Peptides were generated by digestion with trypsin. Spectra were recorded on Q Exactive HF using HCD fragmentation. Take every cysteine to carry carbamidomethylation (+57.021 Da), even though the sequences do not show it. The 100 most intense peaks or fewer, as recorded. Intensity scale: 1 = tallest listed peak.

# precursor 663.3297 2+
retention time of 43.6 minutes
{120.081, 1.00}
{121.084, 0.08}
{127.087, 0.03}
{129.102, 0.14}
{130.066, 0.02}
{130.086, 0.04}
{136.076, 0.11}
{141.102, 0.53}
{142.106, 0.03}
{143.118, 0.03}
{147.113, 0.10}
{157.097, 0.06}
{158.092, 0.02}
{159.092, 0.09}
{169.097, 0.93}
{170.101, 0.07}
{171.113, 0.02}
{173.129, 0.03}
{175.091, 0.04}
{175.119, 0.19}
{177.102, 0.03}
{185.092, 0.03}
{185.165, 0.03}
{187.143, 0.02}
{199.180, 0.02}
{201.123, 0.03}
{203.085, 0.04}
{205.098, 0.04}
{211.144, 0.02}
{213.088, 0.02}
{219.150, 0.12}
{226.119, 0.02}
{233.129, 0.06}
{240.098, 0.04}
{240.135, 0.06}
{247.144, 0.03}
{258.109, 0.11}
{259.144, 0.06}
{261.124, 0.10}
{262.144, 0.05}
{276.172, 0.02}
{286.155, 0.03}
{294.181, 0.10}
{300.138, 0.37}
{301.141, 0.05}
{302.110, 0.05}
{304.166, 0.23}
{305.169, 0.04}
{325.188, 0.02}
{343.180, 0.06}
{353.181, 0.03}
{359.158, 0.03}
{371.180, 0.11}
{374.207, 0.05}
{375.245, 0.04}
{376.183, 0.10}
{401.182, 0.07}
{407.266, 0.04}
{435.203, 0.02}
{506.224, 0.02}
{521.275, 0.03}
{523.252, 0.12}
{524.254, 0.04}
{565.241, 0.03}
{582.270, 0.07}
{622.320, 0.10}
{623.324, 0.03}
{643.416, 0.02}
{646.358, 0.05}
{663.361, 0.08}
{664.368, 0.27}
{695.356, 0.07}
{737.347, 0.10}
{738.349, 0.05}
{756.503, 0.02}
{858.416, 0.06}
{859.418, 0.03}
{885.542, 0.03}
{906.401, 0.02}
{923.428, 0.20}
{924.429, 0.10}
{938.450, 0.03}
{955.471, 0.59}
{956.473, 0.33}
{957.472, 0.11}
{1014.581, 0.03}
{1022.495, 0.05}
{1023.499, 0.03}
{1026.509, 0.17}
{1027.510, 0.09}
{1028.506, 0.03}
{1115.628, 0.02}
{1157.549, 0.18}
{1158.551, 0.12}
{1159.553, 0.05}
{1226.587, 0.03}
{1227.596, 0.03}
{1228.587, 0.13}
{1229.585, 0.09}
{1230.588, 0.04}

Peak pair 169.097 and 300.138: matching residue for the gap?
Observed difference: 131.041. Matching residue: methionine (M). Residue mass: 131.040.

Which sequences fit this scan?
PAMAPYIFMER
Certainty: probable, 90%
Not ruled out: none

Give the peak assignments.
mz,ion
120.081,F immonium
169.097,b2
955.471,y7
141.102,a2
300.138,b3
956.473,y7 M+1
175.119,y1
1157.549,y9
1026.509,y8
1228.587,y10
1158.551,y9 M+1
136.076,Y immonium
957.472,y7 M+2
261.124,internal PY
1027.510,y8 M+1
1229.585,y10 M+1
121.084,F immonium M+1
695.356,y5
582.270,y4
170.101,b2 M+1
858.416,y6
233.129,internal PY-CO
374.207,internal PYI
301.141,b3 M+1
1159.553,y9 M+2
1230.588,y10 M+2
175.091,internal AM-CO
203.085,internal AM
1028.506,y8 M+2
521.275,internal PYIF
938.450,y7-NH3
142.106,a2 M+1
859.418,y6 M+1
565.241,y4-NH3
286.155,y2-H2O
158.092,y1-NH3
435.203,y3

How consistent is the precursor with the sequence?
The error is +10.6 ppm, given a calculated m/z of 663.3227.

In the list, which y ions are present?
y1, y3, y4, y5, y6, y7, y8, y9 and y10.

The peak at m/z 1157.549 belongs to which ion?
m/z 1157.549 corresponds to y9, i.e. the last 9 residues (MAPYIFMER), charge 1+.

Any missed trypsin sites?
The peptide contains none.